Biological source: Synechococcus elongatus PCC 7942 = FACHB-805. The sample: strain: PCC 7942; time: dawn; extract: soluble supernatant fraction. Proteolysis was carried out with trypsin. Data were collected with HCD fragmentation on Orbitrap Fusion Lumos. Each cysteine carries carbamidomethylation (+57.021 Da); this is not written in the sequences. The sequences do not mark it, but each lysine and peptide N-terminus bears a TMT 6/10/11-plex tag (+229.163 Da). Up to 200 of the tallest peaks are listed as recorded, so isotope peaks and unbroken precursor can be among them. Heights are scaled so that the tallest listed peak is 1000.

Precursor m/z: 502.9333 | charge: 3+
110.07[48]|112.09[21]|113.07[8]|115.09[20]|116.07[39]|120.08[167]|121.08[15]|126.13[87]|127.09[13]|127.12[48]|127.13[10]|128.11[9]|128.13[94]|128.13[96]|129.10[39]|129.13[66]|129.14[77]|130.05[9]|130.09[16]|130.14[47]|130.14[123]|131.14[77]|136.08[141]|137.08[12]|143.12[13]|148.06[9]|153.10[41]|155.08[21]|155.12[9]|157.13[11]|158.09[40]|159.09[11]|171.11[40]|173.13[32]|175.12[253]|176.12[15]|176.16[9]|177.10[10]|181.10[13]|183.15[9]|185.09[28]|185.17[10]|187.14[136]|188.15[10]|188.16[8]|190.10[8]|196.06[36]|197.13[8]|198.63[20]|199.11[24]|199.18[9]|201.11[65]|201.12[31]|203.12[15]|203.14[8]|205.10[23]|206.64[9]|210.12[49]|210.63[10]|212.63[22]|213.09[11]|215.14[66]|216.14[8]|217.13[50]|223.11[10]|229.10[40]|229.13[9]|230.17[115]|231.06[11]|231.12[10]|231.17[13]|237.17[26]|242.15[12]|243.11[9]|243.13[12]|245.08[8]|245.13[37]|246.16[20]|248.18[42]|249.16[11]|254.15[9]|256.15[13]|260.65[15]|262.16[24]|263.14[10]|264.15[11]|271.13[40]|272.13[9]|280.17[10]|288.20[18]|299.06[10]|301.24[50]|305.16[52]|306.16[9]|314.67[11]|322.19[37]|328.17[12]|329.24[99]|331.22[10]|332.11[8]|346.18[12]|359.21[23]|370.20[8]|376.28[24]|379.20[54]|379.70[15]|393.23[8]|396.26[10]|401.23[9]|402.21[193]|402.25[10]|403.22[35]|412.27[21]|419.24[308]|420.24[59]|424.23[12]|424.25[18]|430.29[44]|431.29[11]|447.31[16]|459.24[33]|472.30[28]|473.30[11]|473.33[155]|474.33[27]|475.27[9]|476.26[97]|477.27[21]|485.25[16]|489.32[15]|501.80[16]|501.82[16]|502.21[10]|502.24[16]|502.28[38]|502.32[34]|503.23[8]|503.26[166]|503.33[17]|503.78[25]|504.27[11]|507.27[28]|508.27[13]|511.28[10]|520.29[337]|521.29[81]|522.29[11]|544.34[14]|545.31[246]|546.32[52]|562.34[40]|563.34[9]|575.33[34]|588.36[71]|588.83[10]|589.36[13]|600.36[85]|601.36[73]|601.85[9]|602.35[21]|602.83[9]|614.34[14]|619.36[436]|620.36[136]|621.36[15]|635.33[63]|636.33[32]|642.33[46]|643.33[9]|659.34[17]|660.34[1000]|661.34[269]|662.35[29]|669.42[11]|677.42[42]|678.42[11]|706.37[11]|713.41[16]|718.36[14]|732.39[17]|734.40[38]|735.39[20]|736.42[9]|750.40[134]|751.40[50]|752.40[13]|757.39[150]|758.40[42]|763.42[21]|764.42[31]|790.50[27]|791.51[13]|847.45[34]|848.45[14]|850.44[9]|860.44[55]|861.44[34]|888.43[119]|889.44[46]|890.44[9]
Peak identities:
* 175.12 = y1
* 322.19 = y2
* 419.24 = y3
* 210.12 = y3++
* 520.29 = y4
* 260.65 = y4++
* 619.36 = y5
* 750.40 = y6
* 847.45 = y7
* 424.23 = y7++
* 329.24 = b1
* 430.29 = b2
* 545.31 = b3
* 660.34 = b4
* 757.39 = b5
* 888.43 = b6
* 158.09 = y1-NH3
* 305.16 = y2-NH3
* 401.23 = y3-H2O
* 402.21 = y3-NH3
* 502.28 = y4-H2O
* 732.39 = y6-H2O
* 412.27 = b2-H2O
* 642.33 = b4-H2O
* 301.24 = a1
* 860.44 = a6
* 171.11 = TP-CO internal
* 173.13 = VT-CO internal
* 181.10 = TP-H2O internal
* 185.09 = DP-CO internal
* 199.11 = TP internal
* 201.11 = PM-CO internal
* 201.12 = VT internal
* 203.12 = MV-CO internal
* 213.09 = DP internal
* 217.13 = PF-CO internal
* 229.10 = PM internal
* 231.06 = DD internal
* 231.12 = MV internal
* 245.13 = PF internal
* 328.17 = PMV internal
* 332.11 = TDD internal
* 346.18 = TPF internal
* 112.09 = imm. R-NH3
* 120.08 = imm. F
* 230.17 = cleaved tag
* 126.13 = reporter ion
* 127.12 = reporter ion
* 127.13 = reporter ion
* 128.13 = reporter ion
* 128.13 = reporter ion
* 129.13 = reporter ion
* 129.14 = reporter ion
* 130.14 = reporter ion
* 130.14 = reporter ion
* 131.14 = reporter ion
* 121.08 = imm. F M+1
* 176.12 = y1 M+1
* 210.63 = y3++ M+1
* 231.17 = cleaved tag M+1
* 306.16 = y2-NH3 M+1
* 403.22 = y3-NH3 M+1
* 420.24 = y3 M+1
* 431.29 = b2 M+1
* 521.29 = y4 M+1
* 522.29 = y4 M+2
* 546.32 = b3 M+1
* 620.36 = y5 M+1
* 621.36 = y5 M+2
* 643.33 = b4-H2O M+1
* 661.34 = b4 M+1
* 662.35 = b4 M+2
* 751.40 = y6 M+1
* 752.40 = y6 M+2
* 758.40 = b5 M+1
* 848.45 = y7 M+1
* 861.44 = a6 M+1
* 889.44 = b6 M+1
* 890.44 = b6 M+2
Candidates: {"VTDDPMVTPFR": "99%"}
PTMs: only the fixed ones; Chemical formula: C64[13C]4H108N15[15N]O20S; Calculated monoisotopic mass: 1505.7751 Da; Mass error: +2.0 ppm; Explained intensity: 68%; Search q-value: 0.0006; From protein: NAD(P)H-quinone oxidoreductase subunit I (ndhI, Q31NJ5); Position in protein: 149-159; Species: Synechococcus elongatus; Order not fixed by the main ion series: none